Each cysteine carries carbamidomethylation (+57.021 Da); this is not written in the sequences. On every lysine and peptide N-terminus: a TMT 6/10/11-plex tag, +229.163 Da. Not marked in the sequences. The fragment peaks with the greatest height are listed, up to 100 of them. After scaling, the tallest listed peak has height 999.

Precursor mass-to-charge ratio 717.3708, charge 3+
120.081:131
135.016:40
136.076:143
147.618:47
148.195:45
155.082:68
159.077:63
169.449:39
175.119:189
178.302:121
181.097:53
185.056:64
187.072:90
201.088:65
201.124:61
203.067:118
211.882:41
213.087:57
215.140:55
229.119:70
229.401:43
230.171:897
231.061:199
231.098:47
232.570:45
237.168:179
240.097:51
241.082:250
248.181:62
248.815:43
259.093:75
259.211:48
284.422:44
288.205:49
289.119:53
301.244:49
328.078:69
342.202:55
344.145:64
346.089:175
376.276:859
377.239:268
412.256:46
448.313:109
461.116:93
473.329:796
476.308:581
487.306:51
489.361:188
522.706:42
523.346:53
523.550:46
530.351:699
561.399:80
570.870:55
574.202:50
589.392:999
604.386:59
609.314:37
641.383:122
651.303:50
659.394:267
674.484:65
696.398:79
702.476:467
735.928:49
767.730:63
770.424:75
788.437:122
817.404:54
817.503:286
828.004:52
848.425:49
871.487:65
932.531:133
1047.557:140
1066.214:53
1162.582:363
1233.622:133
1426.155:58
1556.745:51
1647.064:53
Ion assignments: 376.276 (y1), 473.329 (y2), 237.168 (y2++), 530.351 (y3), 659.394 (y4), 788.437 (y5), 377.239 (b1), 476.308 (b2), 589.392 (b3), 702.476 (b4), 817.503 (b5), 932.531 (b6), 1047.557 (b7), 1162.582 (b8), 1233.622 (b9), 641.383 (y4-H2O), 770.424 (y5-H2O), 448.313 (a2), 561.399 (a3), 674.484 (a4), 155.082 (internal GP), 159.077 (internal DA-CO), 187.072 (internal DA), 201.088 (internal AE), 201.124 (internal LD-CO), 203.067 (internal DD-CO), 229.119 (internal LD), 231.061 (internal DD), 231.098 (internal EE-CO), 241.082 (internal EE-H2O), 259.093 (internal EE), 342.202 (internal LLD), 344.145 (internal LDD), 346.089 (internal DDD), 461.116 (internal DDDD), 120.081 (Imm-F), 230.171 (whole tag)
Top candidate: FVLLDDDDAEEEGPK (prob. 0.99)
Monoisotopic mass: 2149.0832 Da; Precursor error: +3.4 ppm; Source protein: Ribosome quality control complex subunit TCF25 (Tcf25, Q8R3L2); Protein positions: 26-40; Taxon: Mus musculus; Measured neutral mass: 2149.091 Da; Order taken from the database: none

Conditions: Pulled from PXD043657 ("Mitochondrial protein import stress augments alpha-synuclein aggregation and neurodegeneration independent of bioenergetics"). This sample is of Mus musculus origin. Sample details: material: spinal cord, Triton X-100 insoluble fraction; extract: 0.5% Triton X-100 insoluble fraction. Digestion of the proteins employed trypsin. Instrument of acquisition: Orbitrap Fusion Lumos.